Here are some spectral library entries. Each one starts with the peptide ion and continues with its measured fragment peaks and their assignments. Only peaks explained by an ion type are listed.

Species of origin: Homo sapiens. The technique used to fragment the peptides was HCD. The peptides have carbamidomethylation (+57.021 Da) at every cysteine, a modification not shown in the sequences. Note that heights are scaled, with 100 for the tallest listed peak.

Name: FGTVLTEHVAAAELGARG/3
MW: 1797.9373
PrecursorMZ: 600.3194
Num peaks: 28
110.071 5 Imm-H
120.081 100 Imm-F
159.076 5 internal-GT
173.128 16 internal-TV-CO
177.102 15 a2+
183.113 6 internal-TV-H2O
185.165 11 internal-VL-CO
201.123 7 internal-TV
205.097 25 b2+
213.159 5 internal-VL
215.139 4 internal-LT
288.134 16 b3-H2O+
303.178 7 y3+
306.145 17 b3+
387.203 7 b4-H2O+
526.285 8 y11++
590.808 5 y12++
641.330 23 y13++
688.866 3 y14-H2O++
697.872 42 y14++
747.407 17 y15++
797.930 12 y16++
815.438 5 y9+
817.435 8 y17-H2O++
826.443 20 y17++
1051.567 6 y11+
1180.605 4 y12+
1281.654 4 y13+
Assignment confidence: secure

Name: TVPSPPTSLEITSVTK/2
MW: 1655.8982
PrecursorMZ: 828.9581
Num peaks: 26
129.102 3 y1-H2O+
147.112 4 y1+
157.097 7 internal-PS-CO
167.081 4 internal-PS-H2O
173.128 14 a2+
185.091 9 internal-PS
199.107 2 internal-PT
201.123 7 b2+
243.133 3 internal-LE
248.160 6 y2+
296.159 2 internal-PPT
383.191 2 internal-SPPT
434.259 2 y4+
535.307 3 y5+
588.327 12 y11++
627.848 6 y12-H2O++
636.854 100 y12++
648.390 3 y6+
777.432 4 y7+
890.516 2 y8+
977.547 4 y9+
1078.596 5 y10+
1175.648 20 y11+
1272.700 13 y12+
1359.727 3 y13+
1456.783 4 y14+
Assignment confidence: secure

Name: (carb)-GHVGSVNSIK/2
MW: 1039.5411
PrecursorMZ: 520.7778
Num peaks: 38
129.102 18 y1-H2O+
130.086 16 y1-NH3+
147.113 25 y1+
173.128 4 internal-SI-CO
201.123 4 internal-SI
202.082 4 internal-NS
209.140 8 internal-HV-CO
210.098 22 a2+
214.119 3 internal-VN
226.118 5 internal-VGS-H2O
237.135 4 internal-HV
238.093 100 b2+
244.129 3 internal-VGS
260.197 8 y2+
294.157 5 internal-HVG
297.156 4 internal-NSI-H2O
301.151 3 internal-SVN
309.167 8 a3+
315.166 3 internal-NSI
337.162 18 b3+
347.229 10 y3+
382.177 4 b8-H2O++
394.183 7 b4+
444.244 3 y4-NH3+
461.271 10 y4+
463.205 6 b5-H2O+
470.763 8 y9++
481.215 10 b5+
560.338 3 y5+
562.273 10 b6-H2O+
580.284 7 b6+
647.372 6 y6+
686.384 4 y7-H2O+
694.326 14 b7+
704.393 52 y7+
763.348 10 b8-H2O+
781.358 11 b8+
803.462 30 y8+
Assignment confidence: secure

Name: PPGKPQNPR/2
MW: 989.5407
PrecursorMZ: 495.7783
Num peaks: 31
127.086 2 internal-PG-CO
155.081 4 internal-PG
167.117 2 a2+
175.119 7 y1+
186.123 17 internal-GK
195.112 4 b2+
226.118 2 internal-PQ
252.133 2 b3+
255.144 3 y2-NH3+
272.171 7 y2+
283.176 21 internal-PGK
306.166 6 y5++
340.160 3 internal-PQN
369.187 3 y3-NH3+
370.213 10 y6++
380.228 8 b4+
386.215 2 y3+
398.723 6 y7++
438.737 3 y8-NH3++
447.249 64 y8++
486.771 2 p-H2O++
508.285 2 internal-PGKPQ
514.272 3 y4+
594.297 5 y5-NH3+
611.324 100 y5+
622.329 3 internal-PGKPQN
739.419 6 y6+
779.413 2 y7-NH3+
796.439 30 y7+
876.464 3 y8-NH3+
893.492 52 y8+
Assignment confidence: secure